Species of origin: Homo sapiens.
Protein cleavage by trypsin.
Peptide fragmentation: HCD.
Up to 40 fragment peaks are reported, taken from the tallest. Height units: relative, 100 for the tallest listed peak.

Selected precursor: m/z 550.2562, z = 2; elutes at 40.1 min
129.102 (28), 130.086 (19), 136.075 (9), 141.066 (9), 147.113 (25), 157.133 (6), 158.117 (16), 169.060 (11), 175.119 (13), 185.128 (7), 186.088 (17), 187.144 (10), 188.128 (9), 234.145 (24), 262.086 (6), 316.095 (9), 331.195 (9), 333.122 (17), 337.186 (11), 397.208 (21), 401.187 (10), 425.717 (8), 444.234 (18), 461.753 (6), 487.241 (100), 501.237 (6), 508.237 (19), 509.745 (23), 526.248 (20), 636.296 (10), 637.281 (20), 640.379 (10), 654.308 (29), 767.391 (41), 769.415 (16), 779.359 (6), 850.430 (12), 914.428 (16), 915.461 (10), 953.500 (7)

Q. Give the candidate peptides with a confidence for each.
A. ANM[Oxidation]LQEYSK
Confidence: 99%
Competing matches: none in contention

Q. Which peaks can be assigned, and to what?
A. 129.102 y1-18, 130.086 y1-17, 136.075 immonium Y, 147.113 y1, 169.060 b2-17, 186.088 b2, 234.145 y2, 262.086 NM[Oxidation] internal, 316.095 b3-17, 333.122 b3, 397.208 y3, 508.237 y4-18, 526.248 y4, 636.296 y5-18, 637.281 y5-17, 654.308 y5, 767.391 y6, 850.430 y7-64, 914.428 y7
Probably mixed in: LAALRDEPSK, charge 2, m/z 550.31; its peaks: 185.128 b2, 331.195 y3, 640.379 b6, 769.415 b7, 953.500 b9